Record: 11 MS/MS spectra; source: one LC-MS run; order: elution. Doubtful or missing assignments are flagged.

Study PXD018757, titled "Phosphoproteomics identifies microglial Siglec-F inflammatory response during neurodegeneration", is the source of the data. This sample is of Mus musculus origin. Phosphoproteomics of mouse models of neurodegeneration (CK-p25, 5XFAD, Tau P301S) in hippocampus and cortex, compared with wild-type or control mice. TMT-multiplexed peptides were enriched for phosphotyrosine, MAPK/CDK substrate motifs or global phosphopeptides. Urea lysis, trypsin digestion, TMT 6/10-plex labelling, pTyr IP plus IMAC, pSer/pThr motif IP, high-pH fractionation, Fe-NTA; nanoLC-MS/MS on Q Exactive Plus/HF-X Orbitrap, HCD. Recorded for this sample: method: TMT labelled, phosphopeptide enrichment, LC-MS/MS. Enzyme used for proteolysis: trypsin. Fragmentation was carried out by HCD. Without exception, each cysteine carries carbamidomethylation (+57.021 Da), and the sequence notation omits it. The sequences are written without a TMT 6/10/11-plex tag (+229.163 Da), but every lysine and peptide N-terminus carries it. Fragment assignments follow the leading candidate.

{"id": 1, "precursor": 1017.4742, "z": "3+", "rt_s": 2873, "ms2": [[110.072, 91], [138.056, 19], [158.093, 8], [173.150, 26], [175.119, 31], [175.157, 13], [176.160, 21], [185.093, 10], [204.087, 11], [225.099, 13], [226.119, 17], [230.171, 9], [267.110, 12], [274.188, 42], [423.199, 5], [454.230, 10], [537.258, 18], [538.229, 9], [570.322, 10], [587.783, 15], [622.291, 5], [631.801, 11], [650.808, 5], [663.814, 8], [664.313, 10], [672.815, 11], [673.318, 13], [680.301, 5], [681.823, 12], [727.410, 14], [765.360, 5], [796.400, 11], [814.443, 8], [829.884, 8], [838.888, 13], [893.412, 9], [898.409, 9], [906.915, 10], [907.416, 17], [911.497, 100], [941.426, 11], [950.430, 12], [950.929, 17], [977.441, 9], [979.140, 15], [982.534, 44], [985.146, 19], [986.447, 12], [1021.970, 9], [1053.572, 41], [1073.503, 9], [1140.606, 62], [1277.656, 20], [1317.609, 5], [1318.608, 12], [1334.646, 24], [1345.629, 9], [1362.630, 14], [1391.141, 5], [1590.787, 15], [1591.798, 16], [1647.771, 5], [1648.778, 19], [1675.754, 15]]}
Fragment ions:
  110.07 imm H
  158.09 y1-NH3
  175.12 y1
  185.09 int(PS)
  225.10 int(HS)
  226.12 int(PQ)
  230.17 tag ion
  267.11 int(EH)
  274.19 y2
  454.23 int(PQVE)
  537.26 b8-H3PO4++
  538.23 int(PSEHS)
  570.32 b3-H3PO4
  587.78 b9-H3PO4++
  681.82 b11-H3PO4++
  727.41 y6
  814.44 y7
  906.92 b15-H3PO4++
  907.42 b15-H3PO4++ isotope
  911.50 y8
  950.43 b16-H3PO4++
  950.93 b16-H3PO4++ isotope
  982.53 y9
  1053.57 y10
  1073.50 b8-H3PO4
  1140.61 y11
  1277.66 y12
  1318.61 y25-H2O++
  1362.63 b11-H3PO4
  1590.79 y15
  1591.80 y15 isotope
  1675.75 b14-H3PO4
Rank 1: S(ph)RDESASETSTPSEHSAAPSPQVEVR
Probability correct: 0.80
Competing matches: SRDES(ph)ASETSTPSEHSAAPSPQVEVR, 0.15; SRDESAS(ph)ETSTPSEHSAAPSPQVEVR, 0.05
Organism: Mus musculus; Neutral mass: 3049.401 Da

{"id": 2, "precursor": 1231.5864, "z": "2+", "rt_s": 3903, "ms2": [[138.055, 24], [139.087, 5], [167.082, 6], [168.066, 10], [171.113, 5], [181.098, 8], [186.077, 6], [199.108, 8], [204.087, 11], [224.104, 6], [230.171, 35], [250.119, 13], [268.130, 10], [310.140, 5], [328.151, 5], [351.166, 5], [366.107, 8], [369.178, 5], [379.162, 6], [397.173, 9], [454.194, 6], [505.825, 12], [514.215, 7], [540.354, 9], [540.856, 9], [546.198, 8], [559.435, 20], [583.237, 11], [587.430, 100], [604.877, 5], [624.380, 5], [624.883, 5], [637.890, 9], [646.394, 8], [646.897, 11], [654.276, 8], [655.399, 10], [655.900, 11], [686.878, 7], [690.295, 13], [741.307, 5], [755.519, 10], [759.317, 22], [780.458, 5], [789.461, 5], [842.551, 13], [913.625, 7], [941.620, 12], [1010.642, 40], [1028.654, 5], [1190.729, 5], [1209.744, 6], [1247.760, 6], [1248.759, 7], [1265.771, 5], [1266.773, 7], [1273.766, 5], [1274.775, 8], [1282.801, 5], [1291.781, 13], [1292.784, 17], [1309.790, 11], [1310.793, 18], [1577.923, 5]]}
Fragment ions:
  230.17 tag ion
  310.14 int(PTE-H2O)
  328.15 int(PTE)
  366.11 int(S(ph)PT)
  514.22 int(PTEGE)
  559.44 a1
  587.43 b1
  655.40 b9-H3PO4++
  655.90 b9-H3PO4++ isotope
  690.30 y7
  755.52 b3
  759.32 y8-H3PO4
  842.55 b4
  913.63 a5
  941.62 b5
  1010.64 b6-H3PO4
  1309.79 b9-H3PO4
Rank 1: KPASVS(ph)PTTPTS(ph)PTEGEAS
Probability correct: 0.75
Competing matches: KPASVSPT(ph)TPTS(ph)PTEGEAS, 0.05; KPASVSPTT(ph)PTS(ph)PTEGEAS, 0.05
Organism: Mus musculus; Neutral mass: 2461.158 Da

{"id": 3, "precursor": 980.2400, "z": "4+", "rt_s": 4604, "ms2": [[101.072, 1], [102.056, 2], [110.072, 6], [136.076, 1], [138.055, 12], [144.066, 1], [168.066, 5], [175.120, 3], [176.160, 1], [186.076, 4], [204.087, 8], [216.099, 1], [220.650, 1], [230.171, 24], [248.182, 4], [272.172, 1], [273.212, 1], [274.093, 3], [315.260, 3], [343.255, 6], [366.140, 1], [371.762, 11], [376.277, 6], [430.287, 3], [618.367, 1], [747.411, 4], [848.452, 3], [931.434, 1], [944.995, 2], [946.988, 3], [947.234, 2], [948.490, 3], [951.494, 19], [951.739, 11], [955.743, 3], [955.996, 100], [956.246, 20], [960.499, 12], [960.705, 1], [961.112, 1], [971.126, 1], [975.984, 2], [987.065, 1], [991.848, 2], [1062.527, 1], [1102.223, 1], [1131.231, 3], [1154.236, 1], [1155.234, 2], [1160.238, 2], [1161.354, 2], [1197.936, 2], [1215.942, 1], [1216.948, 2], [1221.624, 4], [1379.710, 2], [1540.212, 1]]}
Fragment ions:
  101.07 imm Q
  102.06 imm E
  110.07 imm H
  230.17 tag ion
  315.26 a1
  343.26 b1
  371.76 y4++
  376.28 y1
  430.29 b2
  618.37 b4
  747.41 b5
  848.45 b6
  955.74 prec-H3PO4++++
  975.98 prec-NH3++++
  987.07 y16-H3PO4++
Rank 1: LSSTETSQSQSSHEEFRQEVTGSSAVS(ph)PIRK
Probability correct: 0.45
Competing matches: LSSTETSQSQSSHEEFRQEVTGS(ph)SAVSPIRK, 0.10; LSSTETSQSQSSHEEFRQEVTGSS(ph)AVSPIRK, 0.10; LSSTETSQSQSSHEEFRQEVT(ph)GSSAVSPIRK, 0.05
Neutral mass: 3916.931 Da

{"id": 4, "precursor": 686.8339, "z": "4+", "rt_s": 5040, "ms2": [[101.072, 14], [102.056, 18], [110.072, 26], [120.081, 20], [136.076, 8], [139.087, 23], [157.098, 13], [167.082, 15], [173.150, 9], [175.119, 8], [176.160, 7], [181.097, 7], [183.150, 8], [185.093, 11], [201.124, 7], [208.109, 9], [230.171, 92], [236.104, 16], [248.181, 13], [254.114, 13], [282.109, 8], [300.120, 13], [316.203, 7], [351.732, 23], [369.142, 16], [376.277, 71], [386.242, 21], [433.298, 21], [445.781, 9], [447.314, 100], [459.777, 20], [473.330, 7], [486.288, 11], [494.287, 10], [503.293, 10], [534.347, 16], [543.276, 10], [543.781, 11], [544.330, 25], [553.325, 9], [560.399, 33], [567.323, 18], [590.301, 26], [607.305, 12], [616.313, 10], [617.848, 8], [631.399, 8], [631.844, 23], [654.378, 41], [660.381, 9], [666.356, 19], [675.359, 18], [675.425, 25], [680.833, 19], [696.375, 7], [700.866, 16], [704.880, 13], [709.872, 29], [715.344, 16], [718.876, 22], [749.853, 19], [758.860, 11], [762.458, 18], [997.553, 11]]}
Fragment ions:
  101.07 imm Q
  102.06 imm E
  120.08 imm F
  157.10 int(SP-CO)
  167.08 int(SP-H2O)
  185.09 int(SP)
  230.17 tag ion
  282.11 int(PSD-H2O)
  300.12 int(PSD)
  351.73 b2++
  376.28 y1
  386.24 b3-H3PO4++
  447.31 y2
  459.78 b4-H3PO4++
  503.29 b5-H3PO4++
  543.28 b5-H2O++
  543.78 b5-H2O++ isotope
  560.40 y3
  567.32 b6-H3PO4++
  607.31 b6-H2O++
  616.31 b6++
  631.84 b7-H3PO4++
  675.36 b8-H3PO4++
  675.43 y4
  680.83 b7++
  715.34 b8-H2O++
  718.88 b9-H3PO4++
  758.86 b9-H2O++
  762.46 y5
Rank 1: KDS(ph)FSQESSPSS(ph)PSDLAK
Probability correct: 0.45
Competing matches: KDS(ph)FSQESS(ph)PSSPSDLAK, 0.30; KDS(ph)FSQES(ph)SPSSPSDLAK, 0.10; KDS(ph)FSQESSPS(ph)SPSDLAK, 0.10
Organism: Mus musculus; Neutral mass: 2743.306 Da

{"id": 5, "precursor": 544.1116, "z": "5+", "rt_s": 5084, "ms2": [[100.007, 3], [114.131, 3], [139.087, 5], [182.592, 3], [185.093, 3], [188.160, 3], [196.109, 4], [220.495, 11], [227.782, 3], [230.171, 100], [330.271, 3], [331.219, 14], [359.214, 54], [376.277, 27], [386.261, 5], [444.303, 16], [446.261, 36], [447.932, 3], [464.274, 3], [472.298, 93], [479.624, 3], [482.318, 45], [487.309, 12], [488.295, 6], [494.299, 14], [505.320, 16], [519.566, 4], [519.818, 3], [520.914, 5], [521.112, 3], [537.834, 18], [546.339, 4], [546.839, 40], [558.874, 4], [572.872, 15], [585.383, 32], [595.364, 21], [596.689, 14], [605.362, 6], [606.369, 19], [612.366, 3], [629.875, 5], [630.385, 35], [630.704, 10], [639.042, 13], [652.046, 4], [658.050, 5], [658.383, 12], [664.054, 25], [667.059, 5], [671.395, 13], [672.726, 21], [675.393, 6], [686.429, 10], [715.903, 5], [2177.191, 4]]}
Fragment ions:
  230.17 tag ion
  331.22 a1
  359.21 b1
  376.28 y1
  444.30 a2
  472.30 b2
  482.32 y4++
  487.31 y2-H2O
  488.30 y2-NH3
  505.32 y2
  537.83 y5-H2O++
  546.84 y5++
  572.87 b6++
  585.38 b3
  595.36 y6++
  606.37 y3
  629.88 y7-H3PO4++
  630.39 b7++
  675.39 int(TTKD)
  686.43 b4
Rank 1: ELITTKDTS(ph)PEKTEK
Probability correct: 0.98
Monoisotopic mass: 2715.5119 Da; Precursor mass error: +3.6 ppm; Organism: Mus musculus; Neutral mass: 2715.522 Da

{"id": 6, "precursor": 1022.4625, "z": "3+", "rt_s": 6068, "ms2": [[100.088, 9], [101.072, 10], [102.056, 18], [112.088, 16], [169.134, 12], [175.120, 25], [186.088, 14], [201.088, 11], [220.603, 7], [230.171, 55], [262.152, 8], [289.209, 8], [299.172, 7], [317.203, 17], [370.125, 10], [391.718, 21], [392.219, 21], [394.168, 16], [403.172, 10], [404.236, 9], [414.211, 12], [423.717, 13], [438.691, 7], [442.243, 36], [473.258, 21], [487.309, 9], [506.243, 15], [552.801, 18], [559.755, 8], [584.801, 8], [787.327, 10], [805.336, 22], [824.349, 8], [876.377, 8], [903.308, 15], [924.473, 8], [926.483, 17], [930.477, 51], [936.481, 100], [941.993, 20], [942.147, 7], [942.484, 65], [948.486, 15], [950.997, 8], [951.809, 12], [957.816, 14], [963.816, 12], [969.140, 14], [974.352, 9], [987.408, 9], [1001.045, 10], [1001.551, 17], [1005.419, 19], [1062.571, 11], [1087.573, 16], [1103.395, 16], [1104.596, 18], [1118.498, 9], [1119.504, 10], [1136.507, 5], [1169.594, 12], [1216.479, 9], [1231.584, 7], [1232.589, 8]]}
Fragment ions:
  101.07 imm Q
  102.06 imm E
  112.09 imm R-NH3
  175.12 y1
  230.17 tag ion
  262.15 y2
  289.21 a1
  299.17 int(LGQ)
  317.20 b1
  391.72 y7-CH4SO++
  404.24 b2
  423.72 y7++
  442.24 y4-CH4SO
  473.26 b3-H3PO4
  506.24 y4
  584.80 y11-H3PO4++
  805.34 b6-H3PO4
  876.38 b7-H3PO4
  903.31 b6
  974.35 b7
  1005.42 b8-H3PO4
  1103.40 b8
  1118.50 b9-H3PO4
  1119.50 b9-H3PO4 isotope
  1216.48 b9
  1231.58 b10-H3PO4
  1232.59 b10-H3PO4 isotope
Rank 1: SSS(ph)CGDAELLGQATLPVGS(ph)PSRPM(ox)SR
Probability correct: 0.85
Monoisotopic mass: 3064.3599 Da; Precursor mass error: +1.9 ppm; Organism: Mus musculus; Neutral mass: 3064.366 Da

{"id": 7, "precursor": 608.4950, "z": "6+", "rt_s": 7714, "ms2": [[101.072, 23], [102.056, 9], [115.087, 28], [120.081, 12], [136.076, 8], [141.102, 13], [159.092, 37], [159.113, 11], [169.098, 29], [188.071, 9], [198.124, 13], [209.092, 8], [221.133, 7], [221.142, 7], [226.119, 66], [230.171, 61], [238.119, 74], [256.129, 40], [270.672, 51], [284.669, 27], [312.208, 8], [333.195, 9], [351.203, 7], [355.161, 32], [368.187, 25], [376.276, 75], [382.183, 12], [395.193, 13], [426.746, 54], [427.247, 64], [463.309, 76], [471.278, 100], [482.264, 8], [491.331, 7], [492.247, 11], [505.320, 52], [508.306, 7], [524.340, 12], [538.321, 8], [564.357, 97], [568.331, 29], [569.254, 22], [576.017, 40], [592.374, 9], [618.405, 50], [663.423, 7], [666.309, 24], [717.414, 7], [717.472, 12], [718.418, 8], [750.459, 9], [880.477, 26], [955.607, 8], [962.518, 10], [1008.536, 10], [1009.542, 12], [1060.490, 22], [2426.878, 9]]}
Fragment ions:
  101.07 imm Q
  102.06 imm E
  120.08 imm F
  159.09 imm W
  230.17 tag ion
  238.12 int(PAS-H2O)
  256.13 int(PAS)
  355.16 int(PQE)
  376.28 y1
  395.19 int(PPAE)
  463.31 y2
  471.28 b3-H3PO4
  492.25 int(PPPAE)
  564.36 y3
  568.33 b4-H3PO4
  569.25 b3
  663.42 y4
  666.31 b4
  750.46 y5
  962.52 b8-H3PO4
  1060.49 b8
Rank 1: SAT(ph)PPPAEPASLPQEPPKAFSWASVTSK
Probability correct: 0.75
Competing matches: S(ph)ATPPPAEPASLPQEPPKAFSWASVTSK, 0.10
Organism: Mus musculus; Neutral mass: 3644.926 Da

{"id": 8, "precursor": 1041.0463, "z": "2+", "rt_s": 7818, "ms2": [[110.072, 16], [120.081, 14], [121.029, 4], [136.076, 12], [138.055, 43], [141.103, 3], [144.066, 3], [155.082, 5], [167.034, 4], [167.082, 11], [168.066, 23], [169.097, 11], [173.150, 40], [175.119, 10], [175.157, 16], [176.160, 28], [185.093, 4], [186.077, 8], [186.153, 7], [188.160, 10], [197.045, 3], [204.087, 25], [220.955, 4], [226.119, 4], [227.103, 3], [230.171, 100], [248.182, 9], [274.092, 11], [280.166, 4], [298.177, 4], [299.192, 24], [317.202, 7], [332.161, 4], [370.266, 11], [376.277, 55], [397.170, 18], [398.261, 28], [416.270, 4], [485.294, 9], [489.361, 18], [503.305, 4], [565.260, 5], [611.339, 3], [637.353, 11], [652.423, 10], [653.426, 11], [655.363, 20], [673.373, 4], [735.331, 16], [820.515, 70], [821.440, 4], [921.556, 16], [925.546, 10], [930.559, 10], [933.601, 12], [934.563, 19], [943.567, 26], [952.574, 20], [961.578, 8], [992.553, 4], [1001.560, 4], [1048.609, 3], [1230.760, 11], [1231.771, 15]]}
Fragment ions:
  136.08 imm Y
  230.17 tag ion
  280.17 int(PSI-H2O)
  298.18 int(PSI)
  317.20 b1
  332.16 int(PAY)
  376.28 y1
  398.26 b2-H2O
  416.27 b2
  485.29 b3-H2O
  489.36 y2
  503.31 b3
  652.42 y3
  820.52 y5
  933.60 y6
  1230.76 y9
  1231.77 y9 isotope
Rank 1: SVST(ph)S(ph)PSILPAYLK
Probability correct: 0.25
Competing matches: S(ph)VSTS(ph)PSILPAYLK, 0.20; SVST(ph)SPS(ph)ILPAYLK, 0.15; SVSTS(ph)PS(ph)ILPAYLK, 0.10
Neutral mass: 2080.078 Da

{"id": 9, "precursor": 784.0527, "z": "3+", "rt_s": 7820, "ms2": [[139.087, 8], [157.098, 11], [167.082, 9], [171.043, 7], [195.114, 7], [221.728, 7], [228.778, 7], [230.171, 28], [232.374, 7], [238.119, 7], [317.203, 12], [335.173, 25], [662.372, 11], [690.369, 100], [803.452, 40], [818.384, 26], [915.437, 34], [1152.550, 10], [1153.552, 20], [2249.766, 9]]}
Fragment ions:
  195.11 int(PP)
  230.17 tag ion
  317.20 b1
  662.37 a4
  690.37 b4
  803.45 b5
  818.38 y7
  915.44 y8
  1152.55 y11-H3PO4
Rank 1: SPFEIISPPAS(ph)PPEMTGQR
Probability correct: 0.50
Competing matches: SPFEIIS(ph)PPASPPEMTGQR, 0.35
Organism: Mus musculus; Neutral mass: 2349.136 Da

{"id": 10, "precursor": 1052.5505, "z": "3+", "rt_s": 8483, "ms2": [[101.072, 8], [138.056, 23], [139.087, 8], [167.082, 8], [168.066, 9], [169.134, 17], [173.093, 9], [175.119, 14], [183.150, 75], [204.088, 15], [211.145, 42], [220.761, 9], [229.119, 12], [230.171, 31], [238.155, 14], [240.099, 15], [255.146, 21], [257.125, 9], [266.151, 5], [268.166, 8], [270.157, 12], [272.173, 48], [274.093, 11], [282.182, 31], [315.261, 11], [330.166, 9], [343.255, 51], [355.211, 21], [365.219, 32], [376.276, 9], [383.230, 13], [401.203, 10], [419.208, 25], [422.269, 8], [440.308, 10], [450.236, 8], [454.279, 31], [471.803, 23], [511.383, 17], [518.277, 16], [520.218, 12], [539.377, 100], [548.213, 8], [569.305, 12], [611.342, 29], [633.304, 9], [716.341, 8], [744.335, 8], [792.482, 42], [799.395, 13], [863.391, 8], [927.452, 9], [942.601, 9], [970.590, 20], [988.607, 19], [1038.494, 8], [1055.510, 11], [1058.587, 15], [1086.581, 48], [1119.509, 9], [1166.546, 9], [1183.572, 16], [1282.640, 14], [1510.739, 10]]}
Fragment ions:
  101.07 imm Q
  175.12 y1
  230.17 tag ion
  255.15 y2-NH3
  272.17 y2
  282.18 int(PIA)
  315.26 a1
  330.17 int(TID)
  343.26 b1
  355.21 y3-CH4SO
  383.23 int(PIAT)
  401.20 int(ATID)
  419.21 y3
  440.31 b2
  454.28 y4-CH4SO
  511.38 a3
  518.28 y4
  539.38 b3
  548.21 int(PVPSS(ph))
  569.31 y5-CH4SO
  611.34 int(PIATID)
  633.30 y5
  744.34 y6-H2O
  792.48 b6-H3PO4
  799.40 y7-CH4SO
  863.39 y7
  927.45 y8-CH4SO
  988.61 b8-H3PO4
  1055.51 y9-CH4SO
  1058.59 a8
  1086.58 b8
  1119.51 y9
  1183.57 y10-CH4SO
  1282.64 y11-CH4SO
Rank 1: IPVPSS(ph)PVPIATIDLVQQQTEDVM(ox)PR
Probability correct: 0.65
Competing matches: IPVPS(ph)SPVPIATIDLVQQQTEDVM(ox)PR, 0.25
Organism: Mus musculus; Neutral mass: 3154.630 Da

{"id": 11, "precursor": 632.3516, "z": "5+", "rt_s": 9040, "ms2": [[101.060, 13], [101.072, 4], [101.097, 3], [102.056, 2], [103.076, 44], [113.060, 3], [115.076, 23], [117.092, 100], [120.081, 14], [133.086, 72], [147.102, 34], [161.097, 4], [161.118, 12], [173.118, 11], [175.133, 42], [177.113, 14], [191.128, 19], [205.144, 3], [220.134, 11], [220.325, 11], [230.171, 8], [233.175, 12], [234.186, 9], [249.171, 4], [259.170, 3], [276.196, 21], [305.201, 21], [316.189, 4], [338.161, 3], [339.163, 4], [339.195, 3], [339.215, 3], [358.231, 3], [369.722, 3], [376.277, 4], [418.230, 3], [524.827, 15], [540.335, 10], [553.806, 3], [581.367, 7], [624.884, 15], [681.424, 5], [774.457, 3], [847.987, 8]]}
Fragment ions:
  101.07 imm Q
  102.06 imm E
  120.08 imm F
  230.17 tag ion
  358.23 b1
  376.28 y1
  524.83 y5++
  540.34 b3-H3PO4
  581.37 y6++
  624.88 y7++
  681.42 y8++
  774.46 y10++
  847.99 y11++
Rank 1: QLS(ph)PESLGTLQFGELSLGKEEK
Probability correct: 0.80
Competing matches: QLSPES(ph)LGTLQFGELSLGKEEK, 0.05
Organism: Mus musculus; Neutral mass: 3156.722 Da